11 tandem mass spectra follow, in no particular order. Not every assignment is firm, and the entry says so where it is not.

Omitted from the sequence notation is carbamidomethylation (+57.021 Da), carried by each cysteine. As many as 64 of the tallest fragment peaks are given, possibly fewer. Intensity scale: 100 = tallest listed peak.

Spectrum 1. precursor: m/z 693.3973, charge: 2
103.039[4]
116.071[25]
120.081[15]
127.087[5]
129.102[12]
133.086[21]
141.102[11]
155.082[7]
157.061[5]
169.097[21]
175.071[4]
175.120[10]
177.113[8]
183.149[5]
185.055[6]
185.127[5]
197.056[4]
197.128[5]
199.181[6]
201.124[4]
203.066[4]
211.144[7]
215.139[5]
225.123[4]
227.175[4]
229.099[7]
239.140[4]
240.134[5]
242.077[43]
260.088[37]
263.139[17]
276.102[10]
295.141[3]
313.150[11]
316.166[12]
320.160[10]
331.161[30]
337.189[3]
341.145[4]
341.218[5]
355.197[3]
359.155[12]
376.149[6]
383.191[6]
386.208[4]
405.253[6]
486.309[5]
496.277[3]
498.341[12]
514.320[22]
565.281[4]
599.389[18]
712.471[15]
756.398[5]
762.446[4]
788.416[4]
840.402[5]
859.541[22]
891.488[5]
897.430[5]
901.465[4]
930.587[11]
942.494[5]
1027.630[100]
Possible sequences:
  N[+0.9840]SGVPAFLTPLLR | 0.99
Molecular formula: C64H104N16O18
Mass error: +6.2 ppm
Cleavages seen: 8 of 12
Assignments: 120.081 [imm. F] | 141.102 [int PA-CO] | 169.097 [int PA] | 175.071 [a2] | 175.120 [y1] | 183.149 [int PL-CO] | 185.055 [b2-H2O] | 197.128 [int VP] | 199.181 [int LL-CO] | 203.066 [b2] | 211.144 [int PL] | 215.139 [int LT] | 227.175 [int LL] | 242.077 [b3-H2O] | 260.088 [b3] | 316.166 [int PAF] | 331.161 [a4] | 341.145 [b4-H2O] | 359.155 [b4] | 498.341 [y4] | 514.320 [y9 2+] | 599.389 [y5] | 712.471 [y6] | 859.541 [y7] | 1027.630 [y9]

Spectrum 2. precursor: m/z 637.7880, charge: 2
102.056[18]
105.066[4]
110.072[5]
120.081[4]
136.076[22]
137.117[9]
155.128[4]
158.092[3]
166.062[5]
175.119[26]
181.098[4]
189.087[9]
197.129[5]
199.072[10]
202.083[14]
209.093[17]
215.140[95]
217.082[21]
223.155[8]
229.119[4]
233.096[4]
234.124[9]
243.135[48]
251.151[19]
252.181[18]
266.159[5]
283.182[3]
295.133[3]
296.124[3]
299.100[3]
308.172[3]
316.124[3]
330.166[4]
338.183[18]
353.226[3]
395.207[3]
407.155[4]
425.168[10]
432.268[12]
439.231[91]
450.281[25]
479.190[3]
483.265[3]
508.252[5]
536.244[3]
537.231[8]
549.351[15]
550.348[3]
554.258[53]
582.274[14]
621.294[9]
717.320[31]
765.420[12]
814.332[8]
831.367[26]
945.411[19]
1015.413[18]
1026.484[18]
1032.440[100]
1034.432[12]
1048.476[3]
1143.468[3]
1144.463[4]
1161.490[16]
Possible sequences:
  LESNNYN[+0.9840]TYR | 0.99
Molecular formula: C54H79N15O21
Mass error: +3.1 ppm
Cleavages seen: 9 of 9
Assignments: 102.056 [imm. E] | 136.076 [imm. Y] | 158.092 [y1-NH3] | 175.119 [y1] | 189.087 [int ES-CO] | 199.072 [int ES-H2O] | 202.083 [int SN] | 215.140 [a2] | 217.082 [int ES] | 243.135 [b2] | 316.124 [int SNN] | 330.166 [b3] | 338.183 [y2] | 439.231 [y3] | 479.190 [int SNNY] | 536.244 [y4-H2O] | 537.231 [y4-NH3] | 554.258 [y4] | 717.320 [y5] | 814.332 [y6-NH3] | 831.367 [y6] | 945.411 [y7] | 1015.413 [y8-NH3] | 1032.440 [y8] | 1143.468 [y9-H2O] | 1144.463 [y9-NH3] | 1161.490 [y9]

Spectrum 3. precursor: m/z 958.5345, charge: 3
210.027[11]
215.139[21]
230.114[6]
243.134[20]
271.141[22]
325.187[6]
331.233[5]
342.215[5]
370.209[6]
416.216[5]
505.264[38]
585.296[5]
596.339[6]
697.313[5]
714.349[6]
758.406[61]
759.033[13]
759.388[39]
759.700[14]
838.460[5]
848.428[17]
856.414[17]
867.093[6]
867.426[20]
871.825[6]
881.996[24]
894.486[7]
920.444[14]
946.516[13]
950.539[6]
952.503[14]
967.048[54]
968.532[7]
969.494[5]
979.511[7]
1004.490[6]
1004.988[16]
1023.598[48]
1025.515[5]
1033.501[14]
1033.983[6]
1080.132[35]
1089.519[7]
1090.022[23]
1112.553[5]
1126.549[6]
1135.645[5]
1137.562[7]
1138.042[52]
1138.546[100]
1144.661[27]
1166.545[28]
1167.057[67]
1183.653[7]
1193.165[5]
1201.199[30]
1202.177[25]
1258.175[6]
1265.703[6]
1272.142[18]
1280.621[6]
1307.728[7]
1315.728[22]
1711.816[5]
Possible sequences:
  IETQNQLLGIADRLEAGLEQVHLALK as its M+1 isotope | 0.90
Molecular formula: C126H214N36O40
Cleavages seen: 9 of 25
Assignments: 215.139 [a2] | 243.134 [b2] | 331.233 [y3] | 697.313 [b6-NH3] | 714.349 [b6] | 881.996 [y16 2+] | 967.048 [y18 2+] | 968.532 [b18 2+] | 979.511 [b9-H2O] | 1023.598 [y19 2+] | 1080.132 [y20 2+] | 1135.645 [y21-NH3 2+] | 1201.199 [y22 2+] | 1307.728 [y12] | 1315.728 [y24 2+]

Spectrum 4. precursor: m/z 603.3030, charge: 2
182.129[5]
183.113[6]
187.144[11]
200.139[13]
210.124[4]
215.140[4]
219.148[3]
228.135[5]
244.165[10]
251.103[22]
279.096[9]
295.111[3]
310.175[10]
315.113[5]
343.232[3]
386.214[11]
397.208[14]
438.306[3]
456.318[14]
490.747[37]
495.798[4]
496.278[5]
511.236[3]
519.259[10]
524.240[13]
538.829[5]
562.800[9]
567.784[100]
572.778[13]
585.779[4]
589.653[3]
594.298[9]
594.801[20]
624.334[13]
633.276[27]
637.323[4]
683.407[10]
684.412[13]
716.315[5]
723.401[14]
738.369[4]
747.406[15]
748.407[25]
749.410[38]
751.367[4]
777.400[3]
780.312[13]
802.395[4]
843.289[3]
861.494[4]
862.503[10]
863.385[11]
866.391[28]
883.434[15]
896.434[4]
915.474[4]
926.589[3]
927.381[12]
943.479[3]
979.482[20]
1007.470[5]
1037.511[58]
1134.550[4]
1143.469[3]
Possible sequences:
  APGPCVQVSYK | 0.99
Molecular formula: C53H84N14O16S
Mass error: +0.3 ppm
Cleavages seen: 9 of 10
Assignments: 200.139 [int VQ-CO] | 228.135 [int VQ] | 251.103 [int SY] | 310.175 [y2] | 315.113 [int GPC] | 397.208 [y3] | 490.747 [y8 2+] | 496.278 [y4] | 511.236 [int PGPCV] | 519.259 [y9 2+] | 567.784 [y10 2+] | 594.298 [p-H2O 2+] | 624.334 [y5] | 723.401 [y6] | 883.434 [y7] | 896.434 [b9] | 1037.511 [y9] | 1134.550 [y10]

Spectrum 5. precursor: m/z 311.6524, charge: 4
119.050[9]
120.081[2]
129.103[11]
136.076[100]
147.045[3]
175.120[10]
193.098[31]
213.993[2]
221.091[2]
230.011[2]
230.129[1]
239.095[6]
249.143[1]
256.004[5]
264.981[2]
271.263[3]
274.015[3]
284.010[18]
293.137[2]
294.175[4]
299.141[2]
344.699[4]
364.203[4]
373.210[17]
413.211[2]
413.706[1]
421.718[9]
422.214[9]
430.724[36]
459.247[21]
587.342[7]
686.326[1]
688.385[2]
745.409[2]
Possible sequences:
  GYYN[+0.9840]GTKFHR | 0.99
Molecular formula: C57H78N16O16
Mass error: +1.9 ppm
Cleavages seen: 7 of 9
Assignments: 120.081 [imm. F] | 136.076 [imm. Y] | 175.120 [y1] | 193.098 [a2] | 221.091 [b2] | 230.129 [y3 2+] | 249.143 [y6 3+] | 294.175 [y4 2+] | 344.699 [y5 2+] | 364.203 [y6-H2O 2+] | 373.210 [y6 2+] | 421.718 [y7-H2O 2+] | 422.214 [y7-NH3 2+] | 430.724 [y7 2+] | 459.247 [y3] | 587.342 [y4] | 688.385 [y5] | 745.409 [y6]

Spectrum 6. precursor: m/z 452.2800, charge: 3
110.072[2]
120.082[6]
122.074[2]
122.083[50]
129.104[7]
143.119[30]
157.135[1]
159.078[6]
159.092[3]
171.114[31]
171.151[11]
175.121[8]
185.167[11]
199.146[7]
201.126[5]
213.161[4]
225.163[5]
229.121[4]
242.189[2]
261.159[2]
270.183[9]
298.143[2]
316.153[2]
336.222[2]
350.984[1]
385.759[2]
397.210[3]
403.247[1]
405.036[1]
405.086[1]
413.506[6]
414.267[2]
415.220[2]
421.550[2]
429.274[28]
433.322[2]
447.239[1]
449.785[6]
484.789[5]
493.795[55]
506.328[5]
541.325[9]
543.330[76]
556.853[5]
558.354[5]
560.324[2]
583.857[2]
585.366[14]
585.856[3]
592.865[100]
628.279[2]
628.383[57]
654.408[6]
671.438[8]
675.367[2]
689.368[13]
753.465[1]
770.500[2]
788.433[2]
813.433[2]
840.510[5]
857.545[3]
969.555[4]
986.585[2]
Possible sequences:
  VAVVESVIGGRLR | 0.99
Molecular formula: C59H107N19O17
Mass error: +6.6 ppm
Cleavages seen: 9 of 12
Assignments: 143.119 [a2] | 171.114 [b2] | 171.151 [int VV-CO] | 175.121 [y1] | 185.167 [int VI-CO] | 199.146 [int VV] | 201.126 [int VE-CO] | 213.161 [int VI] | 229.121 [int VE] | 242.189 [a3] | 270.183 [b3] | 298.143 [int VES-H2O] | 316.153 [int VES] | 336.222 [y6 2+] | 385.759 [y7 2+] | 415.220 [int VVES] | 429.274 [y8 2+] | 484.789 [y9-H2O 2+] | 493.795 [y9 2+] | 541.325 [y5-NH3] | 543.330 [y10 2+] | 558.354 [y5] | 583.857 [y11-H2O 2+] | 592.865 [y11 2+] | 628.383 [y12 2+] | 654.408 [y6-NH3] | 671.438 [y6] | 770.500 [y7] | 840.510 [y8-NH3] | 857.545 [y8] | 969.555 [y9-NH3] | 986.585 [y9]

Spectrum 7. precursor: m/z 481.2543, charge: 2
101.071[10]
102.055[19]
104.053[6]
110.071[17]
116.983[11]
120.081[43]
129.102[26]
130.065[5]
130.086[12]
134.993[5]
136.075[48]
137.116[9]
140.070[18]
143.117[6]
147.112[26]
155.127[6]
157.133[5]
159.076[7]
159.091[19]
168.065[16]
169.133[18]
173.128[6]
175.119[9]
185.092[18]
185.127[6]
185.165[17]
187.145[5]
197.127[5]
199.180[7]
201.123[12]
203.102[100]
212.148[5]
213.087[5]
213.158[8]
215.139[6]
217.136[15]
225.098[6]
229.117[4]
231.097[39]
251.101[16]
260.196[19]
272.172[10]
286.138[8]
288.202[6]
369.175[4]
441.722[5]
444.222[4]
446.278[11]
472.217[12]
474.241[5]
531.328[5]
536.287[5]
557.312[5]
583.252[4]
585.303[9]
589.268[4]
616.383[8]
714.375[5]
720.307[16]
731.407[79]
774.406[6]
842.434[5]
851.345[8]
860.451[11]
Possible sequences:
  TEN[+0.9840]GLWLK | 0.99
Molecular formula: C44H68N10O14
Mass error: +2.5 ppm
Cleavages seen: 6 of 7
Assignments: 102.055 [imm. E] | 129.102 [y1-H2O] | 130.086 [y1-NH3] | 147.112 [y1] | 159.091 [imm. W] | 203.102 [a2] | 213.087 [b2-H2O] | 231.097 [b2] | 260.196 [y2] | 286.138 [int N[+0.9840]GL] | 446.278 [y3] | 472.217 [int N[+0.9840]GLW] | 616.383 [y5] | 714.375 [y6-NH3] | 731.407 [y6] | 842.434 [y7-H2O] | 860.451 [y7]

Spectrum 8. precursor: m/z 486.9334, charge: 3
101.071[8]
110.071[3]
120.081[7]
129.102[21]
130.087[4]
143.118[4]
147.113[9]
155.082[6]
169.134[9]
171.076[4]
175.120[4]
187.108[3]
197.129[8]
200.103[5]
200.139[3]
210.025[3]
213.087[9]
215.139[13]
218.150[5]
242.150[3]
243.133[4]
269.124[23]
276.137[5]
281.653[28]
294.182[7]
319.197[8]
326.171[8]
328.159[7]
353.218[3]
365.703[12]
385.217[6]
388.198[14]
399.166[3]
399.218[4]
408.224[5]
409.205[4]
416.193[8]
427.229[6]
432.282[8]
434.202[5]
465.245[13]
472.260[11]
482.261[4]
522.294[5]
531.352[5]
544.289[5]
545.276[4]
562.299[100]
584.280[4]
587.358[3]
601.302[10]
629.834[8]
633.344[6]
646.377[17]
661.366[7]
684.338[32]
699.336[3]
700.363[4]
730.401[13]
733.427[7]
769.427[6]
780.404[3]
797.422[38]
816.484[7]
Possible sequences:
  AQQVSQGLDVLTAK as its M+1 isotope | 0.55
  AQQVSQ[+0.9840]GLDVLTAK | 0.30
Assignments under the best match: 101.071 [imm. Q] | 129.102 [y1-H2O] | 130.087 [y1-NH3] | 147.113 [y1] | 200.103 [b2] | 200.139 [y2-H2O] | 218.150 [y2] | 319.197 [y3] | 328.159 [b3] | 427.229 [b4] | 432.282 [y4] | 531.352 [y5] | 646.377 [y6] | 699.336 [b7] | 816.484 [y8]
Looks chimeric with: M[+15.9949]KPVPDLVPGNFK/3 at m/z 486.60, with 276.137 [b2] | 294.182 [y2] | 408.224 [y3] | 465.245 [y4] | 472.260 [b4] | 562.299 [y5] | 661.366 [y6] | 684.338 [b6] | 797.422 [b7]

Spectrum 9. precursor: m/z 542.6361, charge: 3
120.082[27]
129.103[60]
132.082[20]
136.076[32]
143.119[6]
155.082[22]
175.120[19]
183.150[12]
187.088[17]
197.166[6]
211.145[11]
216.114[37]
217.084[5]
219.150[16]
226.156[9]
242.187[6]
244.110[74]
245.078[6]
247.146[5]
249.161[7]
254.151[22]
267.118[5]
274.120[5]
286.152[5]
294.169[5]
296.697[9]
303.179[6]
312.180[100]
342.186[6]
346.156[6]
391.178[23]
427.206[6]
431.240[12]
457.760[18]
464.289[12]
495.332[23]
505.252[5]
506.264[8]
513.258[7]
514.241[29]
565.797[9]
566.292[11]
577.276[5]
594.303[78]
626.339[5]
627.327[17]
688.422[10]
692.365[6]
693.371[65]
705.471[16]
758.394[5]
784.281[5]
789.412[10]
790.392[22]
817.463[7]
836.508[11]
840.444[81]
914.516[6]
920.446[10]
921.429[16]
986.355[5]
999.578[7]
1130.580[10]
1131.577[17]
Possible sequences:
  KIPGVPIMYISN[+0.9840]HR | 0.99
Molecular formula: C74H120N20O19S
Mass error: +6.5 ppm
Cleavages seen: 10 of 13
Assignments: 136.076 [imm. Y] | 175.120 [y1] | 242.187 [b2] | 254.151 [int PGV] | 294.169 [y2-H2O] | 296.697 [b6 2+] | 312.180 [y2] | 342.186 [int PIM] | 427.206 [y3] | 464.289 [int PGVPI] | 495.332 [b5] | 505.252 [int PIMY] | 514.241 [y4] | 566.292 [y9 2+] | 627.327 [y5] | 705.471 [b7] | 790.392 [y6] | 836.508 [b8] | 921.429 [y7] | 999.578 [b9] | 1131.577 [y9]

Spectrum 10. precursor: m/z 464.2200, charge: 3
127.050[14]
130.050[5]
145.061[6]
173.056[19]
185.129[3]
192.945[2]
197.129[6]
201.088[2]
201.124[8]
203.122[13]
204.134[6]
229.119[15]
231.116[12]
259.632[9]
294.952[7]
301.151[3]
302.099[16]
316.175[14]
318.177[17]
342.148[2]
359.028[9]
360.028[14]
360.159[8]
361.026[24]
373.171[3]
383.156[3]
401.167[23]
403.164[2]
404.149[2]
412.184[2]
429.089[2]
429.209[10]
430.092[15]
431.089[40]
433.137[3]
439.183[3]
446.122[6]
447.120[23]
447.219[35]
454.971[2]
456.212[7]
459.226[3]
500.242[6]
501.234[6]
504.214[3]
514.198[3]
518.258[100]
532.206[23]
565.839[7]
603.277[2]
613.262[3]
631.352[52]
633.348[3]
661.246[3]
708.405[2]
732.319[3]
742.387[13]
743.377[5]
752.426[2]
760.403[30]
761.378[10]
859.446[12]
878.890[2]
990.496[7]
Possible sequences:
  GDEVMVELAENGK | 0.99
Molecular formula: C57H95N15O23S
Mass error: -4.6 ppm
Cleavages seen: 9 of 12
Assignments: 145.061 [a2] | 173.056 [b2] | 185.129 [int LA] | 201.088 [int AE] | 201.124 [int EV-CO] | 203.122 [int VM-CO] | 204.134 [y2] | 229.119 [int EV] | 231.116 [int VM] | 259.632 [y5 2+] | 301.151 [y3-NH3] | 302.099 [b3] | 316.175 [y6 2+] | 318.177 [y3] | 342.148 [int EVM-H2O] | 360.159 [int EVM] | 373.171 [a4] | 383.156 [b4-H2O] | 401.167 [b4] | 429.209 [y4-H2O] | 447.219 [y4] | 459.226 [int EVMV] | 500.242 [y5-H2O] | 501.234 [y5-NH3] | 504.214 [a5] | 514.198 [b5-H2O] | 518.258 [y5] | 532.206 [b5] | 613.262 [b6-H2O] | 859.446 [y8] | 990.496 [y9]

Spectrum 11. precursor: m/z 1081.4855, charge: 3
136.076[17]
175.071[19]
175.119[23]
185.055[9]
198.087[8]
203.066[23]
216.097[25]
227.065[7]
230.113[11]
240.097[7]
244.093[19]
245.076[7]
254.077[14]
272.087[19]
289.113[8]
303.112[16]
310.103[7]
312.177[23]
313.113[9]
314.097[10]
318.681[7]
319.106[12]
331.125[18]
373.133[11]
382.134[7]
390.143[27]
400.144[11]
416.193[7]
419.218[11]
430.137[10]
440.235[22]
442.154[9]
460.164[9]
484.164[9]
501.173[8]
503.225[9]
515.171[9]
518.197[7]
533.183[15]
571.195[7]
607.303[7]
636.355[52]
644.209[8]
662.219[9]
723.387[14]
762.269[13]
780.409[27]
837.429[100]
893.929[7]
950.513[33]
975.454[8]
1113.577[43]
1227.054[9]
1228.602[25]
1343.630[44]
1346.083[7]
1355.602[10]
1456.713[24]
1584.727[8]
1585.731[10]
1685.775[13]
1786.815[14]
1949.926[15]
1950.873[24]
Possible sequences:
  DSSQDEQSCAAIYTTQLDDYLGGSPVQHR as its M+1 isotope | 0.90
Molecular formula: C134H205N39O53S
Cleavages seen: 17 of 28
Assignments: 136.076 [imm. Y] | 175.071 [a2] | 175.119 [y1] | 185.055 [b2-H2O] | 198.087 [int SQ-H2O] | 203.066 [b2] | 216.097 [int SQ] | 227.065 [int DE-H2O] | 230.113 [int TQ] | 244.093 [int QD] | 245.076 [int DE] | 272.087 [b3-H2O] | 303.112 [int CAA] | 312.177 [y2] | 313.113 [int SQD-H2O] | 318.681 [y5 2+] | 319.106 [int SCA] | 331.125 [int SQD] | 373.133 [int QDE] | 390.143 [int SCAA] | 400.144 [b4-H2O] | 416.193 [int CAAI] | 419.218 [y8 2+] | 440.235 [y3] | 460.164 [int SQDE] | 515.171 [b5-H2O] | 533.183 [b5] | 636.355 [y5] | 644.209 [b6-H2O] | 662.219 [b6] | 723.387 [y6] | 780.409 [y7] | 837.429 [y8] | 893.929 [y16 2+] | 950.513 [y9] | 1113.577 [y10] | 1228.602 [y11] | 1343.630 [y12] | 1456.713 [y13] | 1949.926 [y17]

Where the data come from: Sample from Homo sapiens. Proteins were subjected to digestion with trypsin. Fragmentation mode: HCD.